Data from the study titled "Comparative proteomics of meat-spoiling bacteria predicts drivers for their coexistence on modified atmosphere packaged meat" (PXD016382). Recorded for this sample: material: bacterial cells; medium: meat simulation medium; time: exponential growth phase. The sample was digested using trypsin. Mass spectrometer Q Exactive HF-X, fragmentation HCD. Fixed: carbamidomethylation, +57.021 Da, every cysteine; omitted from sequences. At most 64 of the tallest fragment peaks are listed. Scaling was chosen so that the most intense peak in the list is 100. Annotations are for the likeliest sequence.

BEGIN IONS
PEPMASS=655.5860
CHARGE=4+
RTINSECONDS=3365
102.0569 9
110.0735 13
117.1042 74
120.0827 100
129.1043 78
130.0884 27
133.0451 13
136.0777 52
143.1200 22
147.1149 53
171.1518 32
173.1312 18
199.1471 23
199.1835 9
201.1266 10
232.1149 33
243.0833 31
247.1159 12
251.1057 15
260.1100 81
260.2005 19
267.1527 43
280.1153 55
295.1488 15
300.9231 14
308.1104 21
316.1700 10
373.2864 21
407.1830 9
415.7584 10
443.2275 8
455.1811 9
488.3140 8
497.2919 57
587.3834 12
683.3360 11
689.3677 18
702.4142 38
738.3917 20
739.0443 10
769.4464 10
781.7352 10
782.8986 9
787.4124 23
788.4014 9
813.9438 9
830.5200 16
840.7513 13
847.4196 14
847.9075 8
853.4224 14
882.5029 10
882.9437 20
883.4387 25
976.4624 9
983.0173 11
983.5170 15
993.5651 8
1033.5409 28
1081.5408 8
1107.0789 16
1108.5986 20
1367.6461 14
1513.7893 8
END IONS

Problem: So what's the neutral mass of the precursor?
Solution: That works out to 2618.315 Da: (m/z − 1.00728) × 4.

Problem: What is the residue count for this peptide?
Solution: Length: 21 residues.

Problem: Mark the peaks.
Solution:
m/z 147.1149: y1 +K
m/z 260.2005: y2 +L
m/z 373.2864: y3 +L
m/z 488.3140: y4 +D
m/z 587.3834: y5 +V
m/z 702.4142: y6 +D
m/z 415.7584: y7^2 +K
m/z 993.5651: y8 +Y
m/z 497.2919: y8^2
m/z 1108.5986: y9 +D
m/z 1513.7893: y12 +EYI
m/z 813.9438: y13^2 +I
m/z 983.0173: y16^2 +SNH
m/z 1033.5409: y17^2 +T
m/z 689.3677: y17^3
m/z 1107.0789: y18^2 +F
m/z 738.3917: y18^3
m/z 787.4124: y19^3 +F
m/z 840.7513: y20^3 +C
m/z 260.1100: b2 +VC
m/z 407.1830: b3 +F
m/z 129.1043: y1-H2O
m/z 130.0884: y1-NH3
m/z 232.1149: a2
m/z 267.1527: internal FF-CO
m/z 280.1153: internal CF-CO
m/z 295.1488: internal FF
m/z 308.1104: internal CF
m/z 455.1811: internal CFF
m/z 102.0569: imm. E
m/z 110.0735: imm. H
m/z 120.0827: imm. F
m/z 133.0451: imm. C(cam)
m/z 136.0777: imm. Y
m/z 983.5170: y16^2 iso1

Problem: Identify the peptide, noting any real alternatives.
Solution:
1. VCFFTSNHIEYIDYKDVDLLK 99%

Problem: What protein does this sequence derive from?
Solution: Small ribosomal subunit protein bS18 (rpsR, A0A1D2JZ32, Brochothrix thermosphacta), residues 14 to 34.

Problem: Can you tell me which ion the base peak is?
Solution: The signal at m/z 120.0827 is annotated imm. F: the immonium ion of phenylalanine.